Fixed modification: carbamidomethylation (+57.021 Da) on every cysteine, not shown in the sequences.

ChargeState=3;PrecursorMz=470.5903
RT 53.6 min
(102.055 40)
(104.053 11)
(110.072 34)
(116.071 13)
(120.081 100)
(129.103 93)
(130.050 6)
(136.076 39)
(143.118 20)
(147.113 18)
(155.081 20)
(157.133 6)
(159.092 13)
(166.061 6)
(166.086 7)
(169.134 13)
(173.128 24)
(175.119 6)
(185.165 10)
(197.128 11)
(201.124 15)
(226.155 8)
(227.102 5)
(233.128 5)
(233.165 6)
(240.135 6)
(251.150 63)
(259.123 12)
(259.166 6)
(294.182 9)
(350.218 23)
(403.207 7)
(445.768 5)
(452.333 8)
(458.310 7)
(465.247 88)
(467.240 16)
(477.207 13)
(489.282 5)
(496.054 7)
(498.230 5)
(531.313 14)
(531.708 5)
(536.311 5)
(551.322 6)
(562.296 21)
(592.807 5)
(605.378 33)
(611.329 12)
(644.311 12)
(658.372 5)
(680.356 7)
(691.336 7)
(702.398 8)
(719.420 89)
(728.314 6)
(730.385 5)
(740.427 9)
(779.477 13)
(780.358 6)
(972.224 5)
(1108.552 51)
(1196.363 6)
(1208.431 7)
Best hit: LHVDPENFRLLG
Reliability: confident, 99%
Chemical formula: C64H100N18O18
Backbone bonds with an ion: 9 of 11
Observed mass: 1408.749 Da
Residues whose order the peaks leave open: L1-H2, L11-G12
Identified fragments:
* 120.081 = imm(F)
* 719.420 = y_6
* 465.247 = b_4
* 251.150 = b_2
* 1108.552 = b_9
* 102.055 = imm(E)
* 110.072 = imm(H)
* 605.378 = y_5
* 350.218 = b_3
* 562.296 = b_5
* 644.311 = PENFR internal
* 611.329 = b_10++
* 702.398 = y_6-NH3
* 458.310 = y_4
* 691.336 = b_6
* 227.102 = PE internal
* 233.128 = b_4++

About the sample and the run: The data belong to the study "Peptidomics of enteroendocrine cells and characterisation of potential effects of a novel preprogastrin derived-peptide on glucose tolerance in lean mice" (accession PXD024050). Sample: Mus musculus. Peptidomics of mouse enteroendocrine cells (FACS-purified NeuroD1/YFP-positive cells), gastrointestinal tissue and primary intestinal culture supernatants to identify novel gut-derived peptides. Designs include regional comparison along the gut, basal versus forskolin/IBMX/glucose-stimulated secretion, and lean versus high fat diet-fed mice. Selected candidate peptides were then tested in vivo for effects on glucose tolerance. The protease used was trypsin. Mass spectrometer: Q Exactive.